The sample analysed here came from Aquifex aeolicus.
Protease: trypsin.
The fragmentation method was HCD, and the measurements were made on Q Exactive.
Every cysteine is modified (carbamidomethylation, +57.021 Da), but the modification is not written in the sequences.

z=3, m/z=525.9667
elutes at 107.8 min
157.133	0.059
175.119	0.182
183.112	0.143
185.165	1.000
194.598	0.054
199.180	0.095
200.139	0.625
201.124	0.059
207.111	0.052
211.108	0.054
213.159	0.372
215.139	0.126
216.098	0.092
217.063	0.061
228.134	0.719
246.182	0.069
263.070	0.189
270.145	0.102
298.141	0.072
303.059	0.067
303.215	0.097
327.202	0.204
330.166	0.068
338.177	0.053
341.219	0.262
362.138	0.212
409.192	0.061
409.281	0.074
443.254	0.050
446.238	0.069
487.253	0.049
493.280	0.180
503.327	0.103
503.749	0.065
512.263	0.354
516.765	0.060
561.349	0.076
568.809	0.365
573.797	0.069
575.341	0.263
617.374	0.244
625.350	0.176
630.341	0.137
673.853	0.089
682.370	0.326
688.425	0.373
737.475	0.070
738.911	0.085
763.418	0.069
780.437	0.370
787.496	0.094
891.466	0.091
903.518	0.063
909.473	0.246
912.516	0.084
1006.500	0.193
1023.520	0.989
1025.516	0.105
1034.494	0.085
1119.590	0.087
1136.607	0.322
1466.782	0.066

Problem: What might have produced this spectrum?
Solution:
1) VLNLINEYNSLKR [confident]

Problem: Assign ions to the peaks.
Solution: 175.119 -> y(1); 303.215 -> y(2); 503.327 -> y(4); 617.374 -> y(5); 780.437 -> y(6); 909.473 -> y(7); 1023.520 -> y(8); 512.263 -> y(8)^2; 1136.607 -> y(9); 568.809 -> y(9)^2; 625.350 -> y(10)^2; 682.370 -> y(11)^2; 738.911 -> y(12)^2; 213.159 -> b(2); 327.202 -> b(3); 200.139 -> y(3)-17^2; 763.418 -> y(6)-17; 891.466 -> y(7)-18; 446.238 -> y(7)-18^2; 1006.500 -> y(8)-17; 503.749 -> y(8)-17^2; 1119.590 -> y(9)-17; 673.853 -> y(11)-17^2; 185.165 -> a(2); 183.112 -> internal SL-18; 201.124 -> internal SL; 228.134 -> internal LN; 341.219 -> internal LNL
Probably co-isolated: M[Oxidation]DVISELVK (2+), giving 246.182 -> y(2); 263.070 -> b(2); 362.138 -> b(3); 575.341 -> y(5); 688.425 -> y(6); 787.496 -> y(7)